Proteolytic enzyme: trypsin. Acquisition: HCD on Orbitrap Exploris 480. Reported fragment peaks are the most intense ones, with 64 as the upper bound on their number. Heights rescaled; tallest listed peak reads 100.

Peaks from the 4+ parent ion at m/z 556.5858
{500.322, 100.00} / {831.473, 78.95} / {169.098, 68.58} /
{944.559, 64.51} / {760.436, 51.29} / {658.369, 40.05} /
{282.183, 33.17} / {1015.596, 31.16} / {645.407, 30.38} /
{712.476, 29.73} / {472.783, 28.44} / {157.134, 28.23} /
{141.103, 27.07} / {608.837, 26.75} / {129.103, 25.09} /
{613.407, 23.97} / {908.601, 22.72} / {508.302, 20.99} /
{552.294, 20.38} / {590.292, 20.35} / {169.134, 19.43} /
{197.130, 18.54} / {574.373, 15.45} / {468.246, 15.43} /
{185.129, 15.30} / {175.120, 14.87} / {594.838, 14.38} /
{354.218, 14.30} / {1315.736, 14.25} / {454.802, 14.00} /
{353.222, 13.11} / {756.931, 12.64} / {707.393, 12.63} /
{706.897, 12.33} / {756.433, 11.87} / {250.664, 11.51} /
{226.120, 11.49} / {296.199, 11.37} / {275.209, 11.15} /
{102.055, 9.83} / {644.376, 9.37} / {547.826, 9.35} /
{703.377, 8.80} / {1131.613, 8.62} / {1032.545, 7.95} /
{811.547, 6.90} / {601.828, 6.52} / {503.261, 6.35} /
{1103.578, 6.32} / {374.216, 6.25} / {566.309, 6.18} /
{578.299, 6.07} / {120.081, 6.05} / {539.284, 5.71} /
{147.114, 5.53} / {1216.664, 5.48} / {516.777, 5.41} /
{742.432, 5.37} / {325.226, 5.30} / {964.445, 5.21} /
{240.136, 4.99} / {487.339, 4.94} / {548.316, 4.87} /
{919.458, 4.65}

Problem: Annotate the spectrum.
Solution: immonium E = 102.055 | immonium F = 120.081 | y1-H2O = 129.103 | y1 = 147.114 | a2 = 157.134 | b2 = 185.129 | y4 2+ = 250.664 | y2 = 275.209 | b3-NH3 = 296.199 | internal PQK = 354.218 | y8 2+ = 454.802 | y4 = 500.322 | b10 2+ = 552.294 | b11 2+ = 608.837 | y5 = 613.407 | b12 2+ = 658.369 | b13 2+ = 706.897 | b13 2+ M+1 = 707.393 | y6 = 712.476 | b14 2+ = 756.433 | b14 2+ M+1 = 756.931 | y7 = 811.547 | y8 = 908.601 | b10 = 1103.578 | b11 = 1216.664 | b12 = 1315.736

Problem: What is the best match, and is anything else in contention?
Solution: AIKEGKFAEEIVPVVIPQKK
P(correct): 99%
Likely co-fragmented peptide: HTPEIEQELSEAAGR (3+), giving y1 = 175.120 | y4 = 374.216 | y5 = 503.261 | b5 = 578.299 | y6 = 590.292 | y7 = 703.377 | b8 = 964.445